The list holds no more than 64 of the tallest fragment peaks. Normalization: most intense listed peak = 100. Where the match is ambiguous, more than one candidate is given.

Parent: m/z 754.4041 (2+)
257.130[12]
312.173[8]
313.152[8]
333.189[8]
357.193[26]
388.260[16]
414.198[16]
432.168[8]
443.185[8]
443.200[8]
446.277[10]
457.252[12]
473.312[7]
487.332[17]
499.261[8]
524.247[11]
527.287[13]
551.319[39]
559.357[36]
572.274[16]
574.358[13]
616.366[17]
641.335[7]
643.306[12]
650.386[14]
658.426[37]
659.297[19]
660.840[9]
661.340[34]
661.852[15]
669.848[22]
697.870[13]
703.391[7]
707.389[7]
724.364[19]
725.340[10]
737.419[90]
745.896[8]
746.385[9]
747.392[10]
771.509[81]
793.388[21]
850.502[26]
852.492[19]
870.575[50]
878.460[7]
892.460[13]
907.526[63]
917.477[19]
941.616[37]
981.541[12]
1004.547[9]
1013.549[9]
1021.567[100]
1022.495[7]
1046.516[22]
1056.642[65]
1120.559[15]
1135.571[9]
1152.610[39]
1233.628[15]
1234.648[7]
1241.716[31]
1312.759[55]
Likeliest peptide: LGQDLEHVEVLQK - 90%
Modifications: none | Molecular formula: C66H110N18O22 | Calculated monoisotopic mass: 1506.8042 Da | Precursor error: -7.0 ppm | Intensity explained: 15% | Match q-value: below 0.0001 | Source protein: Spectrin alpha chain, non-erythrocytic 1 (SPTAN1, Q13813) | Neutral mass: 1506.794 Da
Explained peaks:
- b7, 793.388
- y7, 852.492
- y4, 487.332
- y5, 616.366
- b4, 414.198
- y3, 388.260
- b10, 1120.559
- b11, 1233.628
- b8, 892.460
- b5, 527.287
- y12 2+, 697.870
- y8, 981.541
- y11-NH3 2+, 660.840
- prec-NH3 2+, 745.896

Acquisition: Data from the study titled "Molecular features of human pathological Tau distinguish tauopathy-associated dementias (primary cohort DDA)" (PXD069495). Sample species: Homo sapiens. Sample conditions: material: cerebral cortex; clinical group: chronic traumatic encephalopathy; extract: sarkosyl-insoluble fraction. Proteins were subjected to digestion with trypsin. Acquired on timsTOF Pro.